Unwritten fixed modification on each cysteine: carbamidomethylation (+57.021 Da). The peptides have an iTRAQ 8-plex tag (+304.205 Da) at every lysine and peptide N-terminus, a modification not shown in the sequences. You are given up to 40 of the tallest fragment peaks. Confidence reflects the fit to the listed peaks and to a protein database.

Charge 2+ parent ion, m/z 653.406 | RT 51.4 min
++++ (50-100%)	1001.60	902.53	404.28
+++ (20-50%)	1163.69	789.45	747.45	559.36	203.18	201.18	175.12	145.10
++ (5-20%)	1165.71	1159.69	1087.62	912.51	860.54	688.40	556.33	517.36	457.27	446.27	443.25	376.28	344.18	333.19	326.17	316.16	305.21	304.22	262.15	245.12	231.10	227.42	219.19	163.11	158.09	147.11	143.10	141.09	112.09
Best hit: VLTEIIASR (0.99)
Mods: only the fixed ones; Share of listed intensity explained: 60%; Cleavages seen: 8 of 8; Stretches of unproven order: none
Fragment matches: 112.09 (imm R-NH3), 158.09 (y1-NH3), 175.12 (y1), 231.10 (internal-TE), 245.12 (y2-NH3), 262.15 (y2), 305.21 (tag ion), 316.16 (y3-NH3), 326.17 (internal-LTE-H2O), 333.19 (y3), 344.18 (internal-LTE), 376.28 (a1), 404.28 (b1), 443.25 (y8-NH3^2+), 446.27 (y4), 457.27 (internal-LTEI), 517.36 (b2), 559.36 (y5), 688.40 (y6), 747.45 (b4), 789.45 (y7), 860.54 (b5), 902.53 (y8)

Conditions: The origin of the sample is Capra hircus. The digest was prepared with trypsin. MS instrument: Q Exactive HF.